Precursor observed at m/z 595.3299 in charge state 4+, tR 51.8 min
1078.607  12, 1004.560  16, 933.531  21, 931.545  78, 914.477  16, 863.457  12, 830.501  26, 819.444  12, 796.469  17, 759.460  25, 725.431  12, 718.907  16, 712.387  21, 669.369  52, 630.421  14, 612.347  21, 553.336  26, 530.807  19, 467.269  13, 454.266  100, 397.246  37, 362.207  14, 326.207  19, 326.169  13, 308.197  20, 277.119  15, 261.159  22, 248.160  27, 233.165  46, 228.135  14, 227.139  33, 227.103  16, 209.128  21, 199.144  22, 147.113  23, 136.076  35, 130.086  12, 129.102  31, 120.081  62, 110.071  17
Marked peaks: 110.071 -> H immonium, 129.102 -> y_1-H2O, 130.086 -> y_1-NH3, 136.076 -> Y immonium, 147.113 -> y_1, 199.144 -> a_2, 209.128 -> b_2-H2O, 227.139 -> b_2, 228.135 -> internal-QV, 248.160 -> y_2, 308.197 -> b_3-H2O, 326.207 -> b_3, 397.246 -> b_4, 454.266 -> b_5, 467.269 -> y_8 2+, 553.336 -> b_6, 612.347 -> y_5, 669.369 -> y_12 2+, 718.907 -> y_13 2+, 725.431 -> y_6, 796.469 -> y_7, 819.444 -> y_15 2+, 933.531 -> y_8, 1004.560 -> y_9
Candidate: (+26.02)-ISVAGVTSSNVGYLAHAIHQVTK
Estimated confidence: 90%
Modifications: an acetaldehyde adduct on the N-terminus | Theoretical neutral mass: 2377.2754 Da | Matched intensity: 60% | Bond coverage: 15 of 22 | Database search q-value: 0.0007 | Residues the ladder does not order: I1-S2, T7-S8, S9-N10, G12-L14, H19-V21

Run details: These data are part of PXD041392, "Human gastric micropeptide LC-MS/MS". The sample under study is from Homo sapiens. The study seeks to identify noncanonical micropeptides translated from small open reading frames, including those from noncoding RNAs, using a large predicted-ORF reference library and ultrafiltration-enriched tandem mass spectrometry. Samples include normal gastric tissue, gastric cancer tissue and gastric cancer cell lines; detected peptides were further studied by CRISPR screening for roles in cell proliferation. Protease used: trypsin. Recorded with HCD fragmentation (instrument: Orbitrap Fusion Lumos).